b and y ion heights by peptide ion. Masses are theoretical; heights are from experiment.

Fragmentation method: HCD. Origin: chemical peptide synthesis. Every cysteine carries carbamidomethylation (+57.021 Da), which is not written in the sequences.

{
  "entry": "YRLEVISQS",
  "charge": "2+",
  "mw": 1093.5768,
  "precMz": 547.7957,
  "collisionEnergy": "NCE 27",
  "m_z": [106.050,234.108,320.172,321.140,331.187,387.729,431.245,434.225,562.298,661.367,774.451,861.483,989.541],
  "height": [400,1500,200,1801,300,800,800,200,1200,5601,10000,3601,800],
  "ion": ["y1+","y2+","b2+","y3+","b5++","b6++","b7++","y4+","b4+","b5+","b6+","b7+","b8+"]
}

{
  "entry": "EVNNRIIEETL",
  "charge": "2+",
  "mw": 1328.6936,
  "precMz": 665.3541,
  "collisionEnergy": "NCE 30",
  "m_z": [132.102,229.118,233.150,362.192,363.698,420.240,484.762,491.235,549.283,599.807,604.319,613.305,726.389,839.473,873.504,968.516,987.547,1097.559,1101.590,1198.606],
  "height": [3501,1300,10000,700,500,400,1400,600,1300,800,300,1899,2900,7700,300,6602,600,8799,2500,1400],
  "ion": ["y1+","b2+","y2+","y3+","b6++","b7++","b8++","y4+","b9++","b10++","y5+","b5+","b6+","b7+","y7+","b8+","y8+","b9+","y9+","b10+"]
}

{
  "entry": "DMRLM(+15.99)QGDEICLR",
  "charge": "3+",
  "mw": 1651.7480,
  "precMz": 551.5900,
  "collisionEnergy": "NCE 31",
  "m_z": [175.119,224.620,247.075,281.163,288.203,332.151,396.181,403.176,424.691,448.234,516.260,561.318,663.295,690.360,703.848,791.354,805.387,848.375,862.409,963.402,990.467,1092.445],
  "height": [2600,700,200,300,2000,1300,300,2600,300,10000,3201,7500,5200,6401,1899,1000,4299,1000,4199,1400,1300,1600],
  "ion": ["y1+","y3++","b2+","y4++","y2+","b5++","b6++","b3+","b7++","y3+","b4+","y4+","b5+","y5+","y11++","b6+","y6+","b7+","y7+","b8+","y8+","b9+"]
}

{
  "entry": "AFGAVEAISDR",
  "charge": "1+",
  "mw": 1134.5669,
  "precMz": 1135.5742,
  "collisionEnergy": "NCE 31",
  "m_z": [175.119,276.134,290.146,347.171,377.178,446.240,490.262,561.299,575.282,646.320,690.342,759.404,917.469],
  "height": [10000,1400,600,1000,800,1200,600,4700,1100,2800,400,900,700],
  "ion": ["y1+","b3+","y2+","b4+","y3+","b5+","y4+","y5+","b6+","b7+","y6+","b8+","y9+"]
}

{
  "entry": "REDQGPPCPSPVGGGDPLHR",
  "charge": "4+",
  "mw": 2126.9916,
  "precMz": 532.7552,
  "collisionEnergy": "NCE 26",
  "m_z": [175.119,261.661,265.122,293.633,312.178,335.514,342.159,376.196,390.685,396.876,401.178,404.707,454.241,470.701,502.767,514.921,522.315,529.237,533.928,546.283,562.743,586.258,594.810,637.342,674.825,683.311,694.363,723.351,751.385,771.878,808.406,907.474,940.394,1004.527,1091.559,1124.479,1188.612],
  "height": [300,500,300,800,200,500,2800,200,1200,1100,400,700,200,700,6201,1801,2200,1000,300,1100,400,10000,9800,300,1100,700,200,5601,400,200,1899,300,1100,700,100,100,800],
  "ion": ["y1+","y4++","b4++","b5++","y2+","y10+++","b6++","y7++","b7++","y12+++","b3+","y8++","y9++","b8++","y10++","y15+++","y4+","b4+","y16+++","y11++","b10++","b5+","y12++","y5+","y13++","b6+","y6+","y14++","y7+","y15++","y8+","y9+","b8+","y10+","y11+","b10+","y12+"]
}

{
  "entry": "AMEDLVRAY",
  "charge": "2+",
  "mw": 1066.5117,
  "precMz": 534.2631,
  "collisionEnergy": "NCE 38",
  "m_z": [182.081,203.085,253.118,332.127,409.219,447.154,508.288,621.372,736.399,815.408,865.441,996.482],
  "height": [700,2200,300,100,2400,300,3401,5400,6099,300,10000,600],
  "ion": ["y1+","b2+","y2+","b3+","y3+","b4+","y4+","y5+","y6+","b7+","y7+","y8+"]
}

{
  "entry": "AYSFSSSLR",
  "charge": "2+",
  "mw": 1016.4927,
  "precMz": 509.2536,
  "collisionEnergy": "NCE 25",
  "m_z": [175.119,235.108,322.140,375.235,392.203,462.267,473.735,549.299,696.367,783.400,946.463],
  "height": [100,4099,1300,300,400,1000,500,3401,2600,10000,200],
  "ion": ["y1+","b2+","b3+","y3+","y7++","y4+","y8++","y5+","y6+","y7+","y8+"]
}

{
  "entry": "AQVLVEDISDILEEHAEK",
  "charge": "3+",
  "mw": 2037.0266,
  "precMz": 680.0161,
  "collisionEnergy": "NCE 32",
  "m_z": [147.113,200.103,276.155,299.171,347.193,412.255,428.214,484.251,511.324,585.786,613.294,642.328,699.841,742.337,764.362,813.896,855.421,870.439,919.973,968.505,1083.532,1170.564,1283.648,1398.675,1527.717,1626.786],
  "height": [400,10000,300,3401,600,600,200,1400,200,400,1000,300,500,1700,1300,1400,2400,900,500,900,1100,3301,600,900,800,300],
  "ion": ["y1+","b2+","y2+","b3+","y3+","b4+","y7++","y4+","b5+","y10++","y5+","y11++","y12++","y6+","y13++","y14++","y7+","y15++","y16++","y8+","y9+","y10+","y11+","y12+","y13+","y14+"]
}

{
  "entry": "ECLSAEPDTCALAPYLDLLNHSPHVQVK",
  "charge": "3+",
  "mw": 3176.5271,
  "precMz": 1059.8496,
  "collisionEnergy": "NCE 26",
  "m_z": [290.081,374.240,403.165,490.197,561.234,690.276,707.420,794.452,880.478,915.997,972.539,1008.057,1045.554,1088.073,1138.596,1196.110,1244.636,1271.722,1309.158,1344.676,1388.192,1444.734,1499.833,1759.949,1830.986],
  "height": [1300,100,600,200,500,700,400,200,1000,700,400,400,200,400,700,400,10000,200,1100,1000,1300,400,200,800,200],
  "ion": ["b2+","y3+","b3+","b4+","b5+","b6+","y6+","y7+","y15++","y16++","y17++","y18++","y9+","y19++","y20++","y21++","y22++","y11+","y23++","y24++","y25++","y26++","y13+","y15+","y16+"]
}